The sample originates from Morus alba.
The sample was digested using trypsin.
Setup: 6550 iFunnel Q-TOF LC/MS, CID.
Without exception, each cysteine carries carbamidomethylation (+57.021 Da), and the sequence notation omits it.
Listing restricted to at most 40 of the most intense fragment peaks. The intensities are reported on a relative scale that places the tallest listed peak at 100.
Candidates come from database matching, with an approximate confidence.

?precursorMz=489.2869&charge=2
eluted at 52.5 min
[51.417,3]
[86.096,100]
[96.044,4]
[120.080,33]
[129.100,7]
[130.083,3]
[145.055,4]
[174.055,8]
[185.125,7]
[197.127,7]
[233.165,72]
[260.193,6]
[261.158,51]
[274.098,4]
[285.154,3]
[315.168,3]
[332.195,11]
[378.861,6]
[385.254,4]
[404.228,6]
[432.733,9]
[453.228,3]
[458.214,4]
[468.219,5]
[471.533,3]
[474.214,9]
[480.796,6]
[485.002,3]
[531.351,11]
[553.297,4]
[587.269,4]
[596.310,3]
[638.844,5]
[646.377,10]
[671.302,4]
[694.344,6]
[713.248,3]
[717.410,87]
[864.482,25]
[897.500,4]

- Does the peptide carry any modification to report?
  No modification to report.

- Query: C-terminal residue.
  K, lysine.

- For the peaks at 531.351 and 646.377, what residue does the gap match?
  Peak-to-peak difference 115.026; matches aspartate (D), residue mass 115.027.

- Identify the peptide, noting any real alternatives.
  - IFADGTLLK - firm, 99%

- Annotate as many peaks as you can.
  260.19  y2
531.35  y5
646.38  y6
717.41  y7
864.48  y8
261.16  b2
332.20  b3
587.27  b6-H2O
233.17  a2
86.10  L/I immonium
120.08  F immonium

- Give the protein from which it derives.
  DUF985 domain-containing protein (L484_003545, W9R6A9, Morus notabilis), residues 129 to 137.